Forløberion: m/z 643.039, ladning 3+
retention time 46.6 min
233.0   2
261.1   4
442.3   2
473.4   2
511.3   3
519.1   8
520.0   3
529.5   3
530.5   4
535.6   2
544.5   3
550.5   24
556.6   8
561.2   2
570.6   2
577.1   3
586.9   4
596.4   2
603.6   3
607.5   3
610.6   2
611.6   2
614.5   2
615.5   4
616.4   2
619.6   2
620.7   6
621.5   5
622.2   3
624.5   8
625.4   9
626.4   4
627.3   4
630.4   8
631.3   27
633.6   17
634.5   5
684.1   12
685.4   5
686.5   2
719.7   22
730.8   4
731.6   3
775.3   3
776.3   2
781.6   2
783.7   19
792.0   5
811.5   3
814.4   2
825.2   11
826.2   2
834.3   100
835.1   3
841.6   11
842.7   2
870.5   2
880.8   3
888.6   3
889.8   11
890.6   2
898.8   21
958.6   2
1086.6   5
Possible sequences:
* METQATLILIKPDGLKR	99%
Molecular formula: C85H151N23O25S
Backbone bonds with an ion: 10 of 16
Precursor neutral mass: 1926.095 Da
Order taken from the database: L9-K11, P12-D13, G14-R17
Assignments:
- 473.4: y4
- 685.4: y6
- 577.1: y10^2
- 633.6: y11^2
- 684.1: y12^2
- 719.7: y13^2
- 783.7: y14^2
- 834.3: y15^2
- 898.8: y16^2
- 261.1: b2
- 561.2: b5
- 775.3: b7
- 888.6: b8
- 825.2: y15-H2O^2
- 550.5: y15-H2O^3
- 889.8: y16-H2O^2
- 686.5: y6 13C

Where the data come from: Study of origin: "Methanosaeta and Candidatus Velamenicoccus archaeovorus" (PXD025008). Experimental condition: run type: fraction series; organism: Methanosaeta and Candidatus Velamenicoccus archaeovorus (enrichment culture); material: cells; medium: methanogenic medium with limonene as carbon source; fraction: gel slice 10. Proteins were proteolysed with trypsin. The peptide ions were fragmented by CID; the mass spectrometer was LTQ Orbitrap Velos. Fragment masses are of low resolution, good to about 0.5 m/z.